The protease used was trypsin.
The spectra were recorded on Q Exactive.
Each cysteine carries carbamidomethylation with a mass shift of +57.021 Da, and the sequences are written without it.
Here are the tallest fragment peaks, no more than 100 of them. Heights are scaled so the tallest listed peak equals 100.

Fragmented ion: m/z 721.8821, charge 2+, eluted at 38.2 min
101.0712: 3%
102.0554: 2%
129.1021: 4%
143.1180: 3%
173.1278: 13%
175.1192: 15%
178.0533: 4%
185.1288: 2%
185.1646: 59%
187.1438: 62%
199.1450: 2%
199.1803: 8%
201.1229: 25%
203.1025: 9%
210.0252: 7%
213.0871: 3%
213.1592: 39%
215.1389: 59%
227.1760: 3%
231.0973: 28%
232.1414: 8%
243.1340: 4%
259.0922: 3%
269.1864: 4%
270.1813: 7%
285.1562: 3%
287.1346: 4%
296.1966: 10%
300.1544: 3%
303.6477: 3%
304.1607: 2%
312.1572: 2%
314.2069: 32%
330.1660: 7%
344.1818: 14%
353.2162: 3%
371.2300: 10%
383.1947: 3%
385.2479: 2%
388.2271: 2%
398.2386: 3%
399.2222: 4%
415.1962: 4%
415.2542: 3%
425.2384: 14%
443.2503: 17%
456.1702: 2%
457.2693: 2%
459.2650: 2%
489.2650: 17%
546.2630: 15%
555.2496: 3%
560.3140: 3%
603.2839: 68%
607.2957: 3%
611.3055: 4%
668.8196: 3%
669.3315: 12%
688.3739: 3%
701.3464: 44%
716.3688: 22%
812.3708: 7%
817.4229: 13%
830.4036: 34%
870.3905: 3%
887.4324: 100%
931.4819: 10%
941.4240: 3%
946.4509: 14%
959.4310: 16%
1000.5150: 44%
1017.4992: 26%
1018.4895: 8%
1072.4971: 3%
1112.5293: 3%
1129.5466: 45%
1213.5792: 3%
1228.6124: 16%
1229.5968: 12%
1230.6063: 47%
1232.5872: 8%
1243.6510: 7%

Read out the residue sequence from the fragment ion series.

With m/z 721.8821 and charge 2+, the precursor has a neutral mass of 1441.750 Da.

In the y series, reading runs from the C-terminus and begins at water plus a proton (19.018):
y1 175.1192: +156.1014 = R
y2 304.1607: +129.0415 = E
y? 546.2630: +242.1023 = a mass that would fit N + Q
y? 603.2839: +57.0209 = G
y? 716.3688: +113.0849 = L/I
y? 830.4036: +114.0348 = N
y? 887.4324: +57.0288 = G
y? 1000.5150: +113.0826 = L/I
y? 1230.6063: +230.0913 = a mass that would fit E + T, or M + V
Between the last y ion and the whole peptide (MH+): 212.15 = a mass that would fit L/I + V

b series read N-terminus first; origin at a proton (1.007):
b2 213.1592: +212.1519 = a mass that would fit L/I + V
b3 314.2069: +101.0477 = T
b4 443.2503: +129.0434 = E

Putting the steps together: [gap 212.1519]TELGNLG[gap 242.1023]ER. This is not a full sequence. L stands for leucine or isoleucine, which have the same mass.

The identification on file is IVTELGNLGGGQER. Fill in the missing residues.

212.1519 = IV (calculated 212.152)
242.1023 = GGQ (calculated 242.102)
Its calculated mass is 1441.753 Da, and the precursor gives 1441.750.

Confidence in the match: 0.99
Assigned peaks: immonium Q (101.0712), immonium E (102.0554), y1 (175.1192), a2 (185.1646), int TE-CO (203.1025), int TE-H2O (213.0871), b2 (213.1592), int EL-CO (215.1389), int TE (231.0973), int EL (243.1340), int LGN (285.1562), y2-NH3 (287.1346), b3-H2O (296.1966), int ELG (300.1544), y2 (304.1607), int VTE-H2O (312.1572), b3 (314.2069), int VTE (330.1660), int TEL (344.1818), int LGNL (398.2386), y3-NH3 (415.1962), a4 (415.2542), b4-H2O (425.2384), b4 (443.2503), y5 (546.2630), y6 (603.2839), y12-NH3++ (607.2957), y7 (716.3688), y8 (830.4036), y9 (887.4324), y10 (1000.5150), y11-NH3 (1112.5293), y12-NH3 (1213.5792), y12 (1230.6063)
Likely interfering peptide: TVLLAEEQTAGVGR (2+, m/z 722.40): b2 (201.1229), y2 (232.1414), y4 (388.2271), y5 (459.2650), y6 (560.3140), y7 (688.3739), y10 (1017.4992)